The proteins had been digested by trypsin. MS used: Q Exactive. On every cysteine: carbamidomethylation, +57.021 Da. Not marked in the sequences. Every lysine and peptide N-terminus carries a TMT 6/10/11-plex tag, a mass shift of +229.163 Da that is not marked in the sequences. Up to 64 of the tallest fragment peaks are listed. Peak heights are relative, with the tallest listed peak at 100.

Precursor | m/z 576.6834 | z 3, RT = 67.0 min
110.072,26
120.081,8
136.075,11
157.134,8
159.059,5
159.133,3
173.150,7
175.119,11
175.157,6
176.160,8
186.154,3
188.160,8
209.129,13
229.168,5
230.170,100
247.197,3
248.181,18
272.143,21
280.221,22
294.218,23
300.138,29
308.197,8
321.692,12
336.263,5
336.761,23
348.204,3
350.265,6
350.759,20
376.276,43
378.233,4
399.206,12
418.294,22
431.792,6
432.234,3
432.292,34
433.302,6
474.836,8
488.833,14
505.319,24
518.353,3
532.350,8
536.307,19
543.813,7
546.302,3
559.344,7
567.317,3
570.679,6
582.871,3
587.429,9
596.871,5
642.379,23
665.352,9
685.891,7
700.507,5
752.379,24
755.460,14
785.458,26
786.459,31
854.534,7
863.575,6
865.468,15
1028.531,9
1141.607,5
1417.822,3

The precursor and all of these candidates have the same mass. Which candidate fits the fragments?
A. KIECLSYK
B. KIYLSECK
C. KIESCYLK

Pick B, KIYLSECK.

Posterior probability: 0.99
What each peak is: 136.075: imm(Y) | 230.170: intact tag | 294.218: b1(2+) | 350.759: b2(2+) | 376.276: y1 | 432.292: b3(2+) | 488.833: b4(2+) | 532.350: b5(2+) | 536.307: y2 | 570.679: precursor-18(3+) | 587.429: b1 | 596.871: b6(2+) | 665.352: y3 | 700.507: b2 | 752.379: y4 | 863.575: b3 | 865.468: y5 | 1028.531: y6 | 1141.607: y7